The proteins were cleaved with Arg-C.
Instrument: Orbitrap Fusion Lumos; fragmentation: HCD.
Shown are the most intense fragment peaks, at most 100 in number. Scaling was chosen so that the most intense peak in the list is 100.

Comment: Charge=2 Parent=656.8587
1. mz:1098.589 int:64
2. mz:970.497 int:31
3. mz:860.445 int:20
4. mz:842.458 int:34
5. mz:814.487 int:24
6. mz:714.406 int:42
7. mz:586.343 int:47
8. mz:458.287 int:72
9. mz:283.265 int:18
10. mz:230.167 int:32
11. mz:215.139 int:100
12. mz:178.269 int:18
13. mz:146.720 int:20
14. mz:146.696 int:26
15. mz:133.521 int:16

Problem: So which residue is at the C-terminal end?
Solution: Residue: valine (V).

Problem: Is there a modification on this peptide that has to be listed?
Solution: Affirmative: a TMT 6/10/11-plex tag on the N-terminus and succinylation on K1.

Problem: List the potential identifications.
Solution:
1) (tmt)-K(succ)QQQQQPV: 90%

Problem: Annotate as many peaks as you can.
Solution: y2+ (215.139); b1+ (458.287); b2+ (586.343); b3+ (714.406); b4+ (842.458); b5+ (970.497); b6+ (1098.589)

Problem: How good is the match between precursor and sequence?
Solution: Computed m/z 656.8566, giving +3.3 ppm error.

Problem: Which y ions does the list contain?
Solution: y2.

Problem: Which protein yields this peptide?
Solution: DNA-directed RNA polymerase I subunit RPA34 (POLR1G, O15446, Homo sapiens), residues 503 to 510.

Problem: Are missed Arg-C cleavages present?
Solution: The peptide contains none.